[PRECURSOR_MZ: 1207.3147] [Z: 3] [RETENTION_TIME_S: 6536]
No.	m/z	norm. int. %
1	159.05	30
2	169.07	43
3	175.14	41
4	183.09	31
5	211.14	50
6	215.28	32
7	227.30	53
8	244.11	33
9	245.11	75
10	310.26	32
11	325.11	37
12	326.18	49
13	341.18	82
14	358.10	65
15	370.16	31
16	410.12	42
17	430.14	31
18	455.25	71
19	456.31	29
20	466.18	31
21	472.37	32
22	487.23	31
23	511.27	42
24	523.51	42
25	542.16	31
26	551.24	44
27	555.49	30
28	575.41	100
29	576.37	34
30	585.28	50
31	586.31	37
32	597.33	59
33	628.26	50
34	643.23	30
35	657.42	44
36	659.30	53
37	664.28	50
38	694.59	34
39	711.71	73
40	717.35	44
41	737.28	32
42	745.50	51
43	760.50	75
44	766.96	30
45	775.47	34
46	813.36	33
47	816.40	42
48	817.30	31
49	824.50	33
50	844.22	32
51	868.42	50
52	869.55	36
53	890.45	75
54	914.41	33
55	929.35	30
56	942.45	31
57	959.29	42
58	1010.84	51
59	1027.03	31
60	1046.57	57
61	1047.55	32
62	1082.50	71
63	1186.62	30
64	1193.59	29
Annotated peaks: {"575.41": "y5", "576.37": "y5 13C", "628.26": "b6", "760.50": "b14(2+)", "775.47": "y7", "890.45": "y8", "1046.57": "y10", "1047.55": "y10 13C", "1082.50": "b10", "1193.59": "b22-H2O(2+)"}
Candidate sequences:
  ITLQN(deam)GKLNVPENPIIPFIEGDGIGVDVTPAM(ox)LK [0.80]

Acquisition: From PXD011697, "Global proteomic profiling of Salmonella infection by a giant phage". Species of origin: Salmonella phage SPN3US. The sample: material: cells; medium: M9CA medium with glucose. Peptides were generated by digestion with trypsin. Note that the instrument was Orbitrap Fusion Lumos. Expect fragment mass errors of up to 0.5 m/z.